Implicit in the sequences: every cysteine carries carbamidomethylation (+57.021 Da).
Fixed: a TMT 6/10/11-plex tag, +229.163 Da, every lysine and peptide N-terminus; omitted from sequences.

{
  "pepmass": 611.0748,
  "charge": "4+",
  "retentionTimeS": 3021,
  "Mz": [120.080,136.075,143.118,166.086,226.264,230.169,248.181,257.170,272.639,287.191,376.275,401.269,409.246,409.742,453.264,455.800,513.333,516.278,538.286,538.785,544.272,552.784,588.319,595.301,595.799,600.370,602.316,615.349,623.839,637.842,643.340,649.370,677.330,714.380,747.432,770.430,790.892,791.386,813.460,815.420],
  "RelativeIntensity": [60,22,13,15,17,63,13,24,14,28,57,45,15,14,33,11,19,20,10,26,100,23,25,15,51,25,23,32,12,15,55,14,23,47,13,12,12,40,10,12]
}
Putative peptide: KDDEEN[Deamidated]YLDLFSHK
Match probability: 98%
Not ruled out: none in contention
Molecular formula: C101[13C]12H172N21[15N]3O35
Error: -1.2 ppm
Bonds covered: 9 of 13
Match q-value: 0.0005
Organism: Homo sapiens
Residues whose order the peaks leave open: K1-D3, L8-D9
What each peak is:
m/z 120.08: Imm-F
m/z 136.08: Imm-Y
m/z 230.17: cleaved tag
m/z 257.17: y(2)++
m/z 376.28: y(1)+
m/z 409.25: b(3)++
m/z 513.33: y(2)+
m/z 538.29: b(5)++
m/z 595.80: b(6)++
m/z 600.37: y(3)+
m/z 677.33: b(7)++
m/z 747.43: y(4)+
m/z 791.39: b(9)++

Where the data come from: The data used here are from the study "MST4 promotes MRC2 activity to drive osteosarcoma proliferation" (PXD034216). The sample comes from Homo sapiens. Sample details: strain: SaOS-2; material: osteosarcoma cells; tmt mix: MST4 overexpression and empty vector control, three replicates each. Protein digestion was performed with trypsin. These are HCD spectra acquired on Orbitrap Fusion.